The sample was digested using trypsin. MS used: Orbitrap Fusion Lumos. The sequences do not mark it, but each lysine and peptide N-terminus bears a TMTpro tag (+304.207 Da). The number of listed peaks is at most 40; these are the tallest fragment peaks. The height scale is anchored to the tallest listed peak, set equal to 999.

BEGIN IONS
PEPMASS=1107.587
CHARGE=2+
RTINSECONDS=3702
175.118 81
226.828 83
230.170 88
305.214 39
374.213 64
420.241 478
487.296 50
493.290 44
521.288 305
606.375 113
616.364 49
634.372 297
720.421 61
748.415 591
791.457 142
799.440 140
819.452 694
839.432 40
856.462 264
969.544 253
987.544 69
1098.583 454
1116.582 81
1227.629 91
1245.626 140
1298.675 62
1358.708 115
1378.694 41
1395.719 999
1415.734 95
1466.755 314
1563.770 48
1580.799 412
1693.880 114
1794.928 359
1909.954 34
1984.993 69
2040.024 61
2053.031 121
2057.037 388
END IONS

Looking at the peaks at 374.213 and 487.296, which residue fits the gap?
The gap equals 113.083 and corresponds to leucine or isoleucine (L/I), which has a residue mass of 113.084.

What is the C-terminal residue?
The residue is arginine (R).

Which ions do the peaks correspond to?
1395.719 is y13; 819.452 is b5; 748.415 is b4; 420.241 is b1; 1098.583 is y10; 1580.799 is y15; 1794.928 is y17; 1466.755 is y14; 521.288 is b2; 634.372 is b3; 856.462 is y8; 969.544 is y9; 791.457 is a5; 799.440 is y7; 1245.626 is b9; 1358.708 is b10; 1693.880 is y16; 606.375 is a3; 1415.734 is b11; 1227.629 is y11; 1116.582 is b8; 175.118 is y1; 987.544 is b7; 374.213 is y3; 1298.675 is y12; 720.421 is a4; 487.296 is y4; 616.364 is b3-18; 1563.770 is y15-17; 493.290 is a2; 1378.694 is y13-17; 839.432 is y8-17; 305.214 is tag ion

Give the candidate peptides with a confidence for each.
#1 DTINAPAEELGPSQLAQR: 99%

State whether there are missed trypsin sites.
There are none.

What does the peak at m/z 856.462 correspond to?
At m/z 856.462: y8, corresponding to the last 8 residues (GPSQLAQR), charge 1+.

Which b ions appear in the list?
b1, b2, b3, b4, b5, b7, b8, b9, b10 and b11.